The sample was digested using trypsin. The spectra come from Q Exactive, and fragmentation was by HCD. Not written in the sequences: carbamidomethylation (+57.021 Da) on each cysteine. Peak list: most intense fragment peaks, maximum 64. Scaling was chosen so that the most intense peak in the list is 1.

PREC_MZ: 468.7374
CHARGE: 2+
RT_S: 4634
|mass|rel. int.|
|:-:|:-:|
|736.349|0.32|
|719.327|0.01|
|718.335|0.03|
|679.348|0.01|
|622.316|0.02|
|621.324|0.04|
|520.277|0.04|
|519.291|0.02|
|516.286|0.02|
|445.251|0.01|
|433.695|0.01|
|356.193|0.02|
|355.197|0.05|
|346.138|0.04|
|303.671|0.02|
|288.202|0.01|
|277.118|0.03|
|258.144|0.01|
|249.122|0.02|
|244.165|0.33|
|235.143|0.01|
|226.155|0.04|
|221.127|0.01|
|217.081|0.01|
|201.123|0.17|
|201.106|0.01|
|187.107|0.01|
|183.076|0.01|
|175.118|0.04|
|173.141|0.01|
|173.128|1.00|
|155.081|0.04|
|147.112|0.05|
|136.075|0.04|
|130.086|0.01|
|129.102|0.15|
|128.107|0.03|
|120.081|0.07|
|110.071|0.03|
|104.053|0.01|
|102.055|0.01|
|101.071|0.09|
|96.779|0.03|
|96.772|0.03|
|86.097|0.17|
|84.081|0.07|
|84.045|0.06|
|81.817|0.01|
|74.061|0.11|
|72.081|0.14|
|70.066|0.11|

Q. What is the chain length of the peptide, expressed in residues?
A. The peptide has 8 residues.

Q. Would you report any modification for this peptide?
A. No modifications to list.

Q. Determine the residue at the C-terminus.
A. Lysine (K)

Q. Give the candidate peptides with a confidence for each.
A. TVDTFEPK [0.99]

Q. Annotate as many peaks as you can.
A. 147.112 is y_1 | 244.165 is y_2 | 520.277 is y_4 | 621.324 is y_5 | 736.349 is y_6 | 201.123 is b_2 | 129.102 is y_1-H2O | 130.086 is y_1-NH3 | 226.155 is y_2-H2O | 355.197 is y_3-H2O | 718.335 is y_6-H2O | 719.327 is y_6-NH3 | 74.061 is a_1 | 173.128 is a_2 | 217.081 is internal-DT | 221.127 is internal-TF-CO | 249.122 is internal-TF | 277.118 is internal-FE | 70.066 is immonium P | 72.081 is immonium V | 84.045 is immonium E-H2O | 84.081 is immonium K-NH3 | 102.055 is immonium E | 120.081 is immonium F

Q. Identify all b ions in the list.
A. b2.

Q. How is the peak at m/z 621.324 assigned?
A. m/z 621.324: y_5, the last 5 residues (TFEPK), charge 1+.

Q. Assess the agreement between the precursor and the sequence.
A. Calc. m/z 468.7373, error +0.3 ppm.